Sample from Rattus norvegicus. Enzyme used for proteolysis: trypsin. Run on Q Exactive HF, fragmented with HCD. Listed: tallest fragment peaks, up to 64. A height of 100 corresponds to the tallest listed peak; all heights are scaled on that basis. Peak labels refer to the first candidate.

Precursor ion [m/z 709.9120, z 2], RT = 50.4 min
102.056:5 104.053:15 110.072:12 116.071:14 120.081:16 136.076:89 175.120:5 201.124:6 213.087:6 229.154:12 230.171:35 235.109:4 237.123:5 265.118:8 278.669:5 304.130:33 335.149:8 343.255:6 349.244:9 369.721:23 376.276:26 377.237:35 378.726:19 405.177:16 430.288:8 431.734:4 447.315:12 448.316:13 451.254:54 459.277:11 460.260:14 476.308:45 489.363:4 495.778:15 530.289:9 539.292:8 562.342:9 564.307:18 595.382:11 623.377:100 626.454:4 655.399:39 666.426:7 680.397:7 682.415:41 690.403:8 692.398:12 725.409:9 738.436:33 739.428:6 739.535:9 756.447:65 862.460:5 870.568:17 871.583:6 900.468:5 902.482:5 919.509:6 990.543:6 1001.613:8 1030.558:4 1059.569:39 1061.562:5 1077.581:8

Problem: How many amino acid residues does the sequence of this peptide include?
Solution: Residues: 12.

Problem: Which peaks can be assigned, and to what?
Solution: 116.071 is y1 +P | 229.154 is y2 +L | 459.277 is b3 +[TMT6plex]-ASA | 655.399 is b5 +PV | 756.447 is b6 +T | 919.509 is b7 +Y | 990.543 is b8 +A | 1077.581 is b9 +S | 738.436 is b6-H2O | 1059.569 is b9-H2O | 136.076 is imm. Y | 230.171 is intact tag

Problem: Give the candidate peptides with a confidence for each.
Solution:
1) [TMT6plex]-ASAPVTYASLLP, 99%

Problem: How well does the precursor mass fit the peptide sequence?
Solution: Against the calculated m/z of 709.9083, the error is +5.3 ppm.

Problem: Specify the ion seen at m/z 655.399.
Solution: The peak at m/z 655.399 comes from b5, that is, the first 5 residues (ASAPV), charge 1+.

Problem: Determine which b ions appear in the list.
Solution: b3, b5, b6, b7, b8 and b9.

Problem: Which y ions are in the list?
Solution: y1 and y2.